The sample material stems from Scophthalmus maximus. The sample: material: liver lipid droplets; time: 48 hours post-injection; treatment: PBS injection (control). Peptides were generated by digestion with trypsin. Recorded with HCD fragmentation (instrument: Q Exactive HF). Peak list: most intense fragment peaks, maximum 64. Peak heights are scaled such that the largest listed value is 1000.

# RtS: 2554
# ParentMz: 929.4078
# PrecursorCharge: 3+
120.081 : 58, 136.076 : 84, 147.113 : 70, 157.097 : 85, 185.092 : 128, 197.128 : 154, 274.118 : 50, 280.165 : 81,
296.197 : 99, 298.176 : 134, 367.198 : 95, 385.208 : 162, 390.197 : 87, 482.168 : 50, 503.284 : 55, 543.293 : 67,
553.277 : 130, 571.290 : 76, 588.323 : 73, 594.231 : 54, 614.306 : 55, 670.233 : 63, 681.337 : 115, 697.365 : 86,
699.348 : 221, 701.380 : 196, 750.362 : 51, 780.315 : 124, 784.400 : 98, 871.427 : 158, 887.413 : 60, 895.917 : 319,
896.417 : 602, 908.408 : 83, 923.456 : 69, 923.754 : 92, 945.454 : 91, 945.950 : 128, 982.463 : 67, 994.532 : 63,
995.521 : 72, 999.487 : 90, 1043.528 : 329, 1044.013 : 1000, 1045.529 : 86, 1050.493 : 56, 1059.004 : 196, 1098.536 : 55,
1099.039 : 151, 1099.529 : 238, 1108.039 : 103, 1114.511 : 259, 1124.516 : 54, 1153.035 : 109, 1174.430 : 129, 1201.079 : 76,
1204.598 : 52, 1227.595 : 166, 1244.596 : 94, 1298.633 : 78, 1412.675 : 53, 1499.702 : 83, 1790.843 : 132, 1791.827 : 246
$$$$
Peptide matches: {"YGGGM[Oxidation]GMGGGGFELSNALDQSSGHLNEK": "secure"}
Modifications: oxidation on M5 | Elemental formula: C115H176N34O43S2 | Calculated mass: 2785.2072 Da | Bond coverage: 16 of 27 | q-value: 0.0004 | Neutral mass: 2785.202 Da | Stretches of unproven order: Y1-M5, G8-E13, G23-H24, N26-E27
Peak identities: imm F 120.081; imm Y 136.076; y1 147.113; y3 390.197; b5 482.168; y4 503.284; y11++ 614.306; b7 670.233; y6 697.365; y14++ 750.362; y7 784.400; y8 871.427; y9-NH3 982.463; y9 999.487; y21-NH3++ 1050.493; y21++ 1059.004; y10 1114.511; y22++ 1124.516; y23++ 1153.035; b13 1174.430; y11 1227.595; y12 1298.633; y13 1412.675; y14 1499.702